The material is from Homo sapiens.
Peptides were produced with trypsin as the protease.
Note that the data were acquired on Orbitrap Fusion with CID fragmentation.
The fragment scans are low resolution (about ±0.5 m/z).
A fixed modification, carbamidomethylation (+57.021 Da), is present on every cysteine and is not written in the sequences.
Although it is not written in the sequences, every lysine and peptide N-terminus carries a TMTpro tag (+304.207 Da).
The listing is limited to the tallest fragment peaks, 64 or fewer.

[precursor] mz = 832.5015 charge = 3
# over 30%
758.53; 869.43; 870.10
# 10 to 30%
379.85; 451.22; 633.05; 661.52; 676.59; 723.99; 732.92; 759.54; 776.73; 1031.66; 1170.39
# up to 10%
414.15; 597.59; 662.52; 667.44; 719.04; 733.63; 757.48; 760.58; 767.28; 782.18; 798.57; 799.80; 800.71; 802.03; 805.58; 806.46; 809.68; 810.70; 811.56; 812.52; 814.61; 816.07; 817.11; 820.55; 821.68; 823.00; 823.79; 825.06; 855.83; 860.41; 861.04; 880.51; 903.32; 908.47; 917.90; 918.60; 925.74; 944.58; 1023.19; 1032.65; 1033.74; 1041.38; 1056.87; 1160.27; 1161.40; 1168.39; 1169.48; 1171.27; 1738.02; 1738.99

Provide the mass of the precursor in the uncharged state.
Neutral mass: 2494.483 Da; formula: (m/z − 1.00728) × 3.

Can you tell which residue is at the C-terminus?
K (lysine).

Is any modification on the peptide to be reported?
No reportable modification.

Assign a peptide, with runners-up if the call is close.
KQAGSLASLSDAPPLK (almost certain)

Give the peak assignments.
b12^2 at 869.43, y4 at 758.53, y4+i at 759.54, y4^2 at 379.85, b9-H2O^2 at 723.99, b8^2 at 676.59, b10^2 at 776.73, y3 at 661.52, b7^2 at 633.05, b9^2 at 732.92, y7 at 1031.66, y1 at 451.22, b6^2 at 597.59, b12 at 1738.02, b15^2 at 1023.19, y5-H2O at 811.56, y6 at 944.58, b12+i at 1738.99, b8-H2O^2 at 667.44, b11-H2O^2 at 825.06, y14^2 at 816.07, y3+i at 662.52, y7+i at 1032.65